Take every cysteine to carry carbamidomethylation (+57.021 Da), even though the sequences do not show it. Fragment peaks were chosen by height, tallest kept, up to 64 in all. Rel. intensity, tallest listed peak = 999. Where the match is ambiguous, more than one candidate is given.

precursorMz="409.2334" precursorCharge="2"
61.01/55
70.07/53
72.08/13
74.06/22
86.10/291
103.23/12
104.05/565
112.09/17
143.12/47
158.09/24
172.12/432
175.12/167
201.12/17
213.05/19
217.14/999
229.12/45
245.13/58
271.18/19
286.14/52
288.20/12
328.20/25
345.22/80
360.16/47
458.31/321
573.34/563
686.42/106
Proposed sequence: MIDLGLR, 50%; alternatively MIDIGIR, 50%
Neutral mass: 816.452 Da
Matched peaks for the first candidate:
- 86.10: imm L/I
- 104.05: imm M
- 112.09: imm R-NH3
- 158.09: y(1)-NH3
- 175.12: y(1)
- 201.12: int ID-CO
- 217.14: a(2)
- 229.12: int ID
- 245.13: b(2)
- 271.18: y(2)-NH3
- 286.14: int DLG
- 288.20: y(2)
- 328.20: y(3)-NH3
- 345.22: y(3)
- 360.16: b(3)
- 458.31: y(4)
- 573.34: y(5)
- 686.42: y(6)

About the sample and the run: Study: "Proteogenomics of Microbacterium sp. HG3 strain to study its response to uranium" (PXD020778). The analysed material came from Microbacterium sp. Experimental condition: strain: HG3. Proteolysis: trypsin. Note that the instrument was Q Exactive HF.